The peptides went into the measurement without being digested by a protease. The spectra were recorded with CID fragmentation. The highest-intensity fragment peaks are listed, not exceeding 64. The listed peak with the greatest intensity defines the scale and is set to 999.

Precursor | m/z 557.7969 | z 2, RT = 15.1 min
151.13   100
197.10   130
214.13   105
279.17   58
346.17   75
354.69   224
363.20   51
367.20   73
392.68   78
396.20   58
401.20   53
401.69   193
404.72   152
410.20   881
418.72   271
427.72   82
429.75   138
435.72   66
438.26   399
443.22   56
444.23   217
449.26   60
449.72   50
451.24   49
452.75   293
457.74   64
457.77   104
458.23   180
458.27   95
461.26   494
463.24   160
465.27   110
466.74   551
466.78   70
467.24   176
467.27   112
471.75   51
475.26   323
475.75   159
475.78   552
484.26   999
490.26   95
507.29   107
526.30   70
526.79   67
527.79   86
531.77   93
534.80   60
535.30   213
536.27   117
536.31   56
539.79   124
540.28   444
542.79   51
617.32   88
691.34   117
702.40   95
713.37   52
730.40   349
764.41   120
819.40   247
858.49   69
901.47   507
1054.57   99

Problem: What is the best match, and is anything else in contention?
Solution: GRHRSNQLF
Assignment confidence: near certain

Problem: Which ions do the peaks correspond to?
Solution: 197.10 (b2-NH3); 214.13 (b2); 279.17 (y2); 346.17 (b6-NH3++); 354.69 (b6++); 410.20 (b7-NH3++); 418.72 (b7++); 443.22 (internal SNQL); 451.24 (y7++); 466.74 (b8-NH3++); 475.26 (b8++); 490.26 (b4-NH3); 507.29 (b4); 691.34 (b6-NH3); 764.41 (y6); 819.40 (b7-NH3); 901.47 (y7)

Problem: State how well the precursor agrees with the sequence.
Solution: Theoretical m/z = 557.7969, thus error = +0.1 ppm.

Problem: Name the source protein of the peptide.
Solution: Eukaryotic translation initiation factor 4 gamma 2 (EIF4G2, P78344), residues 399 to 407.

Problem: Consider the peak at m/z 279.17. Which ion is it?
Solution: Assignment for m/z 279.17: y2, i.e. the last 2 residues (LF), charge 1+.

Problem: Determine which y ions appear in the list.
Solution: y2, y6 and y7.